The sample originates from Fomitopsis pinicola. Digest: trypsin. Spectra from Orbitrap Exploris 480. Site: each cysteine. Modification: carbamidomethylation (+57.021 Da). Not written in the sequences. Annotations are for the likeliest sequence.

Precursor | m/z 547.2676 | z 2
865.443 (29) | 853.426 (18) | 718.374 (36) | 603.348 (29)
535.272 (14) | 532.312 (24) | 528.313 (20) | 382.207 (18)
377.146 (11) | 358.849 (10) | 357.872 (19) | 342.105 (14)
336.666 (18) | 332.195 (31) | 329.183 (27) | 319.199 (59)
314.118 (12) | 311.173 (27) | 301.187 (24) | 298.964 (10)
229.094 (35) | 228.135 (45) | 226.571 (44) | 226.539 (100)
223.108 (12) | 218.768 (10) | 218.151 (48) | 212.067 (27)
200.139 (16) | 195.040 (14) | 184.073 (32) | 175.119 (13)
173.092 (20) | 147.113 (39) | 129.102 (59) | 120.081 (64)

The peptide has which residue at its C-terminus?
Residue: lysine (K).

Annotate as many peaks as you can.
147.113 -> y1; 218.151 -> y2; 332.195 -> y3; 532.312 -> y5; 603.348 -> y6; 718.374 -> y7; 865.443 -> y8; 229.094 -> b2; 129.102 -> y1-H2O; 200.139 -> y2-H2O; 212.067 -> b2-NH3; 377.146 -> int. NFD; 120.081 -> immonium F

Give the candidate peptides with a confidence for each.
NNFDASLNAK
Conf.: 0.99

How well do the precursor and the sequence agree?
By calculation the m/z is 547.2673, which means an error of +0.6 ppm.